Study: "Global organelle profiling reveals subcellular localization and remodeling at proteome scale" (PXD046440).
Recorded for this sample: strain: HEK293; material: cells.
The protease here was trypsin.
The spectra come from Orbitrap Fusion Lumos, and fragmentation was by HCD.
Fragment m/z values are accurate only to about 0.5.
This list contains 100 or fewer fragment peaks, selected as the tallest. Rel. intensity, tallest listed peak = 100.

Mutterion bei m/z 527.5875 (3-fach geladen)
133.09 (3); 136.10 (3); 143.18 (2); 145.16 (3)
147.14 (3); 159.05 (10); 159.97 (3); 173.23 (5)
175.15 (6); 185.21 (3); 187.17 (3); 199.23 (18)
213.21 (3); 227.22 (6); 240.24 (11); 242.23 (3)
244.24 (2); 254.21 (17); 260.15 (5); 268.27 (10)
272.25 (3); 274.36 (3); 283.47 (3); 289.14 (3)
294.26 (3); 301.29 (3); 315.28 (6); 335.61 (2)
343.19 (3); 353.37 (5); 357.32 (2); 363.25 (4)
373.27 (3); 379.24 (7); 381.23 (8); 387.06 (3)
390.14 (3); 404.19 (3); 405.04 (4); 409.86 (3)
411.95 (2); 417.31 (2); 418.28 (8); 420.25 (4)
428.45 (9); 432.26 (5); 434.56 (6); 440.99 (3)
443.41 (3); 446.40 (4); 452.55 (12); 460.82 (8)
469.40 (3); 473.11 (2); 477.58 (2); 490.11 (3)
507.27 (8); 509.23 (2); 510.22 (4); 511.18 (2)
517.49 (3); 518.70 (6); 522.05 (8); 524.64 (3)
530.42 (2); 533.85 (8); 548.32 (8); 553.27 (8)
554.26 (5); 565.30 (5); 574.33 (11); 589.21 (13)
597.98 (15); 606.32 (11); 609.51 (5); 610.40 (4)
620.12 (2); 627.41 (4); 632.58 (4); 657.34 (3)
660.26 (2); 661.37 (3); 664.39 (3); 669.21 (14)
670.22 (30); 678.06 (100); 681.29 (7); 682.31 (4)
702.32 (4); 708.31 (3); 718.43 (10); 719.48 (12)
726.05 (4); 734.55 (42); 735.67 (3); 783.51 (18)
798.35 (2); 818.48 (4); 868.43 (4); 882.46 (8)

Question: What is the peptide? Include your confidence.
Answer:
  (pyro)-QNHYTVHGLQSGTR 0.98

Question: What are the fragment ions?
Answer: 136.10: immonium Y, 175.15: y1, 420.25: y4, 428.45: y8^2+, 452.55: y12^3+ or b8-NH3^2+, 460.82: b8^2+, 548.32: y5, 661.37: y6, 678.06: y12^2+, 718.43: y7

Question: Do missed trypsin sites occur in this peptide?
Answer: No, none.

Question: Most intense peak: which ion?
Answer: m/z 678.06 represents y12^2+, namely the last 12 residues (HYTVHGLQSGTR), charge 2+.

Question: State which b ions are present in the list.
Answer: b8.